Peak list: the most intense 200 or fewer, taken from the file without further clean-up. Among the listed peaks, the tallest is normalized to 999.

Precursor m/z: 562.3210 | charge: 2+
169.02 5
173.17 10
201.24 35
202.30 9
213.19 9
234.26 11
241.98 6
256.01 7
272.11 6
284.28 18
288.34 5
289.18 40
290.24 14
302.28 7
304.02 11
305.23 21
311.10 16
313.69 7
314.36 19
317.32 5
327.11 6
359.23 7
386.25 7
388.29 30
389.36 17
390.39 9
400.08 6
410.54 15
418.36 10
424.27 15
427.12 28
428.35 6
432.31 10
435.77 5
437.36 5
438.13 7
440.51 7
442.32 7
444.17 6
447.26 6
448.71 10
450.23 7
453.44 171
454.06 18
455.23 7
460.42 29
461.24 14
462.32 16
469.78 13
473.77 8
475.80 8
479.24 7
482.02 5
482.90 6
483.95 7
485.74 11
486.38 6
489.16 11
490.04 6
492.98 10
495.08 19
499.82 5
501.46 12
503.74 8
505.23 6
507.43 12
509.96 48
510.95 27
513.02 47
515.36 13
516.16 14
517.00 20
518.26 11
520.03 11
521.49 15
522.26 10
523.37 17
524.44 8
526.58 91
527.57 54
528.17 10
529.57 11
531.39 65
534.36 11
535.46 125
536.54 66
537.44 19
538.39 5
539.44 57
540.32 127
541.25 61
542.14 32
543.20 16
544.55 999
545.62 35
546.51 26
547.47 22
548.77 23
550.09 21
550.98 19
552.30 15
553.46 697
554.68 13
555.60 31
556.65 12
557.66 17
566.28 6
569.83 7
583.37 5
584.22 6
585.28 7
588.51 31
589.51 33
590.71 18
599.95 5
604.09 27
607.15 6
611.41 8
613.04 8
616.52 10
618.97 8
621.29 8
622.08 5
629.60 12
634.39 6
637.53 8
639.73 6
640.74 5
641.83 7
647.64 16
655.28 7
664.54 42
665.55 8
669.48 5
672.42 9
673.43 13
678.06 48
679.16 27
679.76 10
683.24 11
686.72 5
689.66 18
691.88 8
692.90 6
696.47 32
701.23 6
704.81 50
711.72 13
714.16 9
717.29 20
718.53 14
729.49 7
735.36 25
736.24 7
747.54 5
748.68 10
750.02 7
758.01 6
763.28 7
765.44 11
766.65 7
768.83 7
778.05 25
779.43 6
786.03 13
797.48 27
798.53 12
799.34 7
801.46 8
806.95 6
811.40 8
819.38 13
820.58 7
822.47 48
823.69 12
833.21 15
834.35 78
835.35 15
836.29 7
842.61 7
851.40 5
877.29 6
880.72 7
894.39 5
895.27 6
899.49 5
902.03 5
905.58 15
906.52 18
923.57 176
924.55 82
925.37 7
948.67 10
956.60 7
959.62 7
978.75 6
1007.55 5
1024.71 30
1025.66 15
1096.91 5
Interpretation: VTTGTVFLGTK
Confidence: 0.99
Modified residues: none
Elemental formula: C51H86N12O16
Precursor error: -0.9 ppm
Explained intensity: 28%
Residues the ladder does not order: G4-T5, V6-L8, G9-K11
Ion assignments:
201.24	b2
305.23	y3
453.44	y9-H2O++
460.42	b5
513.02	y10++
531.39	a6
553.46	p-H2O++
664.54	y6
665.55	y6 isotope
822.47	y8
923.57	y9
924.55	y9 isotope
1024.71	y10
1025.66	y10 isotope

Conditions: The sample was taken from Eubacterium limosum. Recorded for this sample: strain: ATCC 8486; material: cells; medium: defined medium with 50 mM proline betaine; treatment: growth substrate proline betaine. Cleaved with trypsin. What were the spectra measured on? Orbitrap Fusion. MS2 resolution: low (0.5 m/z tolerance).